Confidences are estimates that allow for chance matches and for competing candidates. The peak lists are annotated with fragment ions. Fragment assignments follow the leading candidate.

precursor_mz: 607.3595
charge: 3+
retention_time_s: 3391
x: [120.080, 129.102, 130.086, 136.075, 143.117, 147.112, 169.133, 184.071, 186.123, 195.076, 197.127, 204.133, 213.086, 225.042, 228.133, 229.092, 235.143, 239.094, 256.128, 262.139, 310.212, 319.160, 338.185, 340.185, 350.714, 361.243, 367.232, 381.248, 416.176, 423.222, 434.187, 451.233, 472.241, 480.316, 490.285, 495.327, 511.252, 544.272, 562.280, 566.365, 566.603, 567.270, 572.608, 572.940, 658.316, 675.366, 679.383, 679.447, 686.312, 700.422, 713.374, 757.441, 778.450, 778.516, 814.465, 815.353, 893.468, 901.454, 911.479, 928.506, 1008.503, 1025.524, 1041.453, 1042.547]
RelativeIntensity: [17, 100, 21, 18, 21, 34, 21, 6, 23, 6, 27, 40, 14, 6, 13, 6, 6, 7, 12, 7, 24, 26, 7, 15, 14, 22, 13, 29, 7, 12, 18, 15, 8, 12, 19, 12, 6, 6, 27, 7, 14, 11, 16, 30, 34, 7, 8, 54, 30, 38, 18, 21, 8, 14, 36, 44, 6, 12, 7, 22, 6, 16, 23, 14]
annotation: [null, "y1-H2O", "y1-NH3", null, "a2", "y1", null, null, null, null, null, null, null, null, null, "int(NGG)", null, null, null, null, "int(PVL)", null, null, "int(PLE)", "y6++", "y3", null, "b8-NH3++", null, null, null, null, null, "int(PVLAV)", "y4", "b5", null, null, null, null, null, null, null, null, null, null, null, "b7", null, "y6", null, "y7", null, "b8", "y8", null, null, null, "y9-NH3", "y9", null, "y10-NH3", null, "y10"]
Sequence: LGKPVLAVNNGGPLETIK, almost certain
Modified residues: none
Elemental formula: C82H142N22O24
Error: -0.0 ppm
Bond coverage: 10 of 17
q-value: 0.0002
Protein's organism: Saccharomyces cerevisiae
Order not fixed by the main ion series: L1-V5, L6-A7, P13-L14, T16-I17

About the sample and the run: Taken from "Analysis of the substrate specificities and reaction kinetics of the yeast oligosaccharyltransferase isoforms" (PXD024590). The sample derives from Saccharomyces cerevisiae. Sample conditions: strain: BY4742 derivative; material: purified oligosaccharyltransferase complex; genotype: OST3 complex only (ost6 deletion, OST3 overexpression, OST4-1D4 tag); extract: tryptic peptides, EndoH deglycosylated. Protein digestion was performed with trypsin. How were the spectra acquired? On Q Exactive, using HCD.